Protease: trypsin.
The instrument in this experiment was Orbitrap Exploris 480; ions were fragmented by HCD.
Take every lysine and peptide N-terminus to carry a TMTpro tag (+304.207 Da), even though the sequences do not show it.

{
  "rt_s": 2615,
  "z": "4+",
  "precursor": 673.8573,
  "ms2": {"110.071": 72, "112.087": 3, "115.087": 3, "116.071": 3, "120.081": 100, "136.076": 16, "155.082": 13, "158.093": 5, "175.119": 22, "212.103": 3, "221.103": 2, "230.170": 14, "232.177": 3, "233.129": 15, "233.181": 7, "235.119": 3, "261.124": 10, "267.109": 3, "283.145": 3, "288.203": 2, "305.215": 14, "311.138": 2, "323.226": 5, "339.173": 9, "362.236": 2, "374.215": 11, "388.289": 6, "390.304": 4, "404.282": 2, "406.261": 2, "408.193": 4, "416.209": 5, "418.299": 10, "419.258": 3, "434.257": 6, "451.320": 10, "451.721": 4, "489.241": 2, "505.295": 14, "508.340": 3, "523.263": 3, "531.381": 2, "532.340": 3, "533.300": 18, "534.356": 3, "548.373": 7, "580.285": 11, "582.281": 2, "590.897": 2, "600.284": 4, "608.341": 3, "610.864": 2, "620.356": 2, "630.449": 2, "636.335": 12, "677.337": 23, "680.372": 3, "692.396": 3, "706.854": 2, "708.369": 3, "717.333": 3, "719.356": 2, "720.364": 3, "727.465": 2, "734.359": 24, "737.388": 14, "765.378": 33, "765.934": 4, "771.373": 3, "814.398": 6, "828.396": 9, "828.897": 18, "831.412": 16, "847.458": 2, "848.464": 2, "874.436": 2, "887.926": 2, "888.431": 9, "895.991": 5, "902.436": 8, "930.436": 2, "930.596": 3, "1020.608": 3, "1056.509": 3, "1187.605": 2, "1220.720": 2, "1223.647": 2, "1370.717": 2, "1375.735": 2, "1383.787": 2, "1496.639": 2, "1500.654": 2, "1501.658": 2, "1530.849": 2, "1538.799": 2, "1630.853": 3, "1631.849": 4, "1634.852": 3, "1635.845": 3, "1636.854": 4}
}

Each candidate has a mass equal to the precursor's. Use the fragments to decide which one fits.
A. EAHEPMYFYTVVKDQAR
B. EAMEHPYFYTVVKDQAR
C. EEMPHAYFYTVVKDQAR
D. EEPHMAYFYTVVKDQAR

(B)

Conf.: 0.99
Peak annotations: 120.081 -> F immonium, 110.071 -> H immonium, 765.378 -> b(4), 175.119 -> y(1), 136.076 -> Y immonium, 233.129 -> internal-PY-CO, 305.215 -> tag ion, 505.295 -> b(2), 636.335 -> b(3), 374.215 -> y(3), 261.124 -> internal-PY, 902.436 -> b(5), 434.257 -> b(1), 158.093 -> y(1)-NH3, 895.991 -> y(12)^2, 408.193 -> internal-PYF, 765.934 -> y(10)^2, 451.721 -> b(5)^2, 692.396 -> y(9)^2, 112.087 -> R-NH3 immonium, 771.373 -> internal-PYFYTV, 235.119 -> internal-HP, 608.341 -> a(3), 267.109 -> internal-EH, 1020.608 -> y(6), 283.145 -> internal-YF-CO, 1220.720 -> y(8), 311.138 -> internal-YF, 610.864 -> y(8)^2, 874.436 -> a(5), 1530.849 -> y(10), 406.261 -> a(1), 847.458 -> y(11)^2, 1383.787 -> y(9), 489.241 -> y(4)